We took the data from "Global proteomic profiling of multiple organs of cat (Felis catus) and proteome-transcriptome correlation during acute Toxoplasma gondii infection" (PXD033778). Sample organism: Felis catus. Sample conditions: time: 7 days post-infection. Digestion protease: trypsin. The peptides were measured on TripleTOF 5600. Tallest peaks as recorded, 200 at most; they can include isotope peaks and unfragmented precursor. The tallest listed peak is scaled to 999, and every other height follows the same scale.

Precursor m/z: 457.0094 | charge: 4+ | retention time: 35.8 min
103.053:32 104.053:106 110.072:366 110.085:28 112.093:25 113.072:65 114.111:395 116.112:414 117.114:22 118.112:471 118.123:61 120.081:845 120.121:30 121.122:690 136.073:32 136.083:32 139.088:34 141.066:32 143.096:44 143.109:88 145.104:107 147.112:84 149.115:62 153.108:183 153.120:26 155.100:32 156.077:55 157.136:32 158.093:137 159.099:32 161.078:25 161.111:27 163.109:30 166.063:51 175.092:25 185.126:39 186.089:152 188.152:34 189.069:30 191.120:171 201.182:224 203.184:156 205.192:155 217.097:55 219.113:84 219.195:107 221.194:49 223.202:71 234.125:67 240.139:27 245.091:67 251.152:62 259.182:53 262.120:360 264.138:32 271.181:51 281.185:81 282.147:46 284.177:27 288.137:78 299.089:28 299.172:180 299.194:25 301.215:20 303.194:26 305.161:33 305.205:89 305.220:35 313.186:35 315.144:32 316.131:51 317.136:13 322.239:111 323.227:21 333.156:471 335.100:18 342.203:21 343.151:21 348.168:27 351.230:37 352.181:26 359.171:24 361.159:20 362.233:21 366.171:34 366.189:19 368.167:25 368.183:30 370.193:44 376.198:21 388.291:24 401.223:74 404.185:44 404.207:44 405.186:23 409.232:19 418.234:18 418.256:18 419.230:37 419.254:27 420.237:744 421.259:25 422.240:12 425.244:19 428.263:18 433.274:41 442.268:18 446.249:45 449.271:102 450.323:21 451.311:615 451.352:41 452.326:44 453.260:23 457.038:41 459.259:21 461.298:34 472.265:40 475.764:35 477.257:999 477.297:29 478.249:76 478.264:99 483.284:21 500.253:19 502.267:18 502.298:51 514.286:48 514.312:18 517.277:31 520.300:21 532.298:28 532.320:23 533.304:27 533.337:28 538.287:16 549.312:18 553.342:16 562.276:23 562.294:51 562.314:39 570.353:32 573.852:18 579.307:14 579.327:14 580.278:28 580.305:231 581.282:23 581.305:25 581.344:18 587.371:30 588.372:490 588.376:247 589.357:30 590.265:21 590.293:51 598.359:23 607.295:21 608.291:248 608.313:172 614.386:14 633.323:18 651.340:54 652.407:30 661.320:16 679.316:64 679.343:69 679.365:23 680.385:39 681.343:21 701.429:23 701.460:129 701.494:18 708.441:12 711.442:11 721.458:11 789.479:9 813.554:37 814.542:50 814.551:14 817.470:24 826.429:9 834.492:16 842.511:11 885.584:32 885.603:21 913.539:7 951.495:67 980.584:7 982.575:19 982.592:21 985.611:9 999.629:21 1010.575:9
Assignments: 451.31 is y1, 588.38 is y2, 701.46 is y3, 351.23 is y3++, 814.54 is y4, 885.58 is y5, 999.63 is y6, 573.85 is y7++, 420.24 is b1, 477.26 is b2, 608.29 is b3, 679.34 is b4, 982.59 is y6-NH3, 590.29 is b3-H2O, 661.32 is b4-H2O, 449.27 is a2, 580.31 is a3, 651.34 is a4, 299.17 is int(NAL), 333.16 is int(AFN), 104.05 is Imm-M, 110.07 is Imm-H, 114.11 is tag reporter, 116.11 is tag reporter, 117.11 is tag reporter, 118.11 is tag reporter, 118.12 is tag reporter, 120.12 is tag reporter, 121.12 is tag reporter, 478.26 is b2 isotope, 581.31 is a3 isotope
Interpretation: [iTRAQ8plex]-DGMAFNALIHK[iTRAQ8plex]
Estimated probability: 0.99
Molecular formula: C68[13C]14H133N21[15N]2O21S | Calculated monoisotopic mass: 1824.0177 Da | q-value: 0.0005 | Neutral mass: 1824.008 Da